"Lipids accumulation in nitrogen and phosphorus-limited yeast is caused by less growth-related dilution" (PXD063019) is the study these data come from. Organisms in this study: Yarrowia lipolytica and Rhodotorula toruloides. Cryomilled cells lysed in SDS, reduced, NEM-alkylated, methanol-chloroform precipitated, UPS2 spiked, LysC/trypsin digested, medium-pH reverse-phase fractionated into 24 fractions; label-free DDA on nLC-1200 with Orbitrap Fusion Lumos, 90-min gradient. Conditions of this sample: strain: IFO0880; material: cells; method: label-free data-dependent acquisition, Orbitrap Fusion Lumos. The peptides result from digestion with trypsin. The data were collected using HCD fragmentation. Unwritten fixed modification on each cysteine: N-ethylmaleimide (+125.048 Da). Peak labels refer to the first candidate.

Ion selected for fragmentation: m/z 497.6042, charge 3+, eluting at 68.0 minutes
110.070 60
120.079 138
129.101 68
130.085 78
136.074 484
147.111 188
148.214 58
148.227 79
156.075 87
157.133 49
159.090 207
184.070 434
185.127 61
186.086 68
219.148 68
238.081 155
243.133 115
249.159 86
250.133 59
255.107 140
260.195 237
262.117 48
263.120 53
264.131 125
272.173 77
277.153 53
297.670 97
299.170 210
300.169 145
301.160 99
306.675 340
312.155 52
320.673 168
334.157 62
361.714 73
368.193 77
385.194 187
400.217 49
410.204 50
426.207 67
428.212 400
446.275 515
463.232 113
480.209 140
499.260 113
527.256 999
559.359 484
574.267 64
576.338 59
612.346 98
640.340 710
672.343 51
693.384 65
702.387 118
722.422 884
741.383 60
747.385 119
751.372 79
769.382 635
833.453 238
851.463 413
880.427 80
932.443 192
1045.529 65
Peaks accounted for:
- y1+ +K, 147.111
- y2+ +L, 260.195
- y3+ +W, 446.275
- y4+ +L, 559.359
- y5+ +Y, 722.422
- y5++, 361.714
- y6+ +E, 851.463
- y11++, 702.387
- b3+ +SGR, 301.160
- b5+ +PE, 527.256
- b5++, 264.131
- b6+ +L, 640.340
- b6++, 320.673
- b7+ +E, 769.382
- b7++, 385.194
- b8+ +Y, 932.443
- b9+ +L, 1045.529
- y1-H2O+, 129.101
- y1-NH3+, 130.085
- y6-H2O+, 833.453
- y11-H2O++, 693.384
- b7-H2O+, 751.372
- a5+, 499.260
- a6+, 612.346
- a7+, 741.383
- int(EL), 243.133
- int(YL-CO), 249.159
- int(LW-CO), 272.173
- int(YL), 277.153
- int(LW), 300.169
- int(YLW), 463.232
- immonium Y, 136.074
- immonium W, 159.090
Proposed peptide: SGRPELEYLWLK (high, 99%)
Mods: none | Elemental formula: C70H107N17O19 | Error: -1.4 ppm | Explained intensity: 70% | Backbone bonds with an ion: 9 of 11 | Observed mass: 1489.791 Da | Order taken from the database: G2-R3, P4-E5